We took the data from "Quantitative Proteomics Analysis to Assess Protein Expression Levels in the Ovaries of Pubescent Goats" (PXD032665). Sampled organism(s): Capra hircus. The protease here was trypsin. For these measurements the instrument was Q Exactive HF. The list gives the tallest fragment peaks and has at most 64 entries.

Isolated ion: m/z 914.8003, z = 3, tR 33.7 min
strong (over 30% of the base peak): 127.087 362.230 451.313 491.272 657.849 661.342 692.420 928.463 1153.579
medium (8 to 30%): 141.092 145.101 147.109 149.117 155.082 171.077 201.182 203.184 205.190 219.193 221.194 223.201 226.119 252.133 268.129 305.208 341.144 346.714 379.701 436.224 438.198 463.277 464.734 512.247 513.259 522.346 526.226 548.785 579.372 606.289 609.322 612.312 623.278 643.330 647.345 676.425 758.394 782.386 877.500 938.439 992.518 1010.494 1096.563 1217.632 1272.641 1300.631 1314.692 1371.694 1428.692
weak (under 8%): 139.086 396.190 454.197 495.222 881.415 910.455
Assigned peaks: 451.313 = y1 +K[+304.2054]; 522.346 = y2 +A; 579.372 = y3 +G; 692.420 = y4 +P[+15.9949]; 346.714 = y4 2+; 877.500 = y6 +GQ; 992.518 = y7 +D; 1217.632 = y10 +PGA; 609.322 = y10 2+; 1314.692 = y11 +P; 657.849 = y11 2+; 362.230 = b1 +[+304.2054]-G; 491.272 = b2 +E; 661.342 = b4 +P[+15.9949]G; 758.394 = b5 +P; 928.463 = b7 +P[+15.9949]G; 1096.563 = b9 +PA; 1153.579 = b10 +G; 1300.631 = b11 +F; 1371.694 = b12 +A; 1428.692 = b13 +G; 643.330 = b4-H2O; 910.455 = b7-H2O; 463.277 = a2; 1272.641 = a11; 127.087 = GP-CO internal; 155.082 = GP internal; 226.119 = GPA internal; 252.133 = GPP internal; 268.129 = P[+15.9949]GP internal; 341.144 = PGAD internal; 438.198 = P[+15.9949]GPP[+15.9949]G internal; 526.226 = PGADGQ internal
Sequence: [+304.2054]-GEP[+15.9949]GPP[+15.9949]GPAGFAGPPGADGQP[+15.9949]GAK[+304.2054] 75%
Neutral mass: 2741.379 Da